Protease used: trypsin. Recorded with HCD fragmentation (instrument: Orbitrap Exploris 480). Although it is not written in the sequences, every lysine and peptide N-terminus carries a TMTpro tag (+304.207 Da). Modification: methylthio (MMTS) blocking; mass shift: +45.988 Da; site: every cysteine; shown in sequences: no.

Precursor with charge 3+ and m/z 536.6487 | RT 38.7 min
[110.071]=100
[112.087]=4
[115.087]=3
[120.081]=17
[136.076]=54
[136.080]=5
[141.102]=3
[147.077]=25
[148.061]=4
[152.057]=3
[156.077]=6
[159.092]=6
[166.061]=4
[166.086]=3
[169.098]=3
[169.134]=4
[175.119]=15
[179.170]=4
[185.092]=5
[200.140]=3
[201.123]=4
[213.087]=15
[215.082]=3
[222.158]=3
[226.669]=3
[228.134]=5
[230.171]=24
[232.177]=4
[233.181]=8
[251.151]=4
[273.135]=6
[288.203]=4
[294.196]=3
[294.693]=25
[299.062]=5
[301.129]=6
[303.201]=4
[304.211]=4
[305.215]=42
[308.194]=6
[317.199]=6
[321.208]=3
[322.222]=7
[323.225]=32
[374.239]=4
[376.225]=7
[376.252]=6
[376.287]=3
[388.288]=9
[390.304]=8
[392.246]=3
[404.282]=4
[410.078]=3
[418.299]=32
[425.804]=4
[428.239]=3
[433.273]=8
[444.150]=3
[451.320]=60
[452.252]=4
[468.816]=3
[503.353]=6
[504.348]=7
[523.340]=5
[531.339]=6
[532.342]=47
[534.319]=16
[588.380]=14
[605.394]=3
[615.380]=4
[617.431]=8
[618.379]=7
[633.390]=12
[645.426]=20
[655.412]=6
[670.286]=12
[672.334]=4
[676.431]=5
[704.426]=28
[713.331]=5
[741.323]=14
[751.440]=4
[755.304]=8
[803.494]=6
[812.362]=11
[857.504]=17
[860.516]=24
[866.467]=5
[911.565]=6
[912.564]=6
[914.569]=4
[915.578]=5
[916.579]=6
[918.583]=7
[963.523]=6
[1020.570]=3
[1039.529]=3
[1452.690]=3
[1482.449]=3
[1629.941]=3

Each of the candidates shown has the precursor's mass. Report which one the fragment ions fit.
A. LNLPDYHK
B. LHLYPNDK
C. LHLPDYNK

Choose A, LNLPDYHK.

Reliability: 99%
Ion assignments: 451.320 -> y1 | 588.380 -> y2 | 294.693 -> y2++ | 751.440 -> y3 | 376.225 -> y3++ | 866.467 -> y4 | 963.523 -> y5 | 418.299 -> b1 | 532.342 -> b2 | 645.426 -> b3 | 857.504 -> b5 | 1020.570 -> b6 | 390.304 -> a1 | 504.348 -> a2 | 617.431 -> a3 | 185.092 -> internal PD-CO | 200.140 -> internal NL-CO | 213.087 -> internal PD | 228.134 -> internal NL | 273.135 -> internal YH-CO | 301.129 -> internal YH | 110.071 -> immonium H | 136.076 -> immonium Y | 305.215 -> intact tag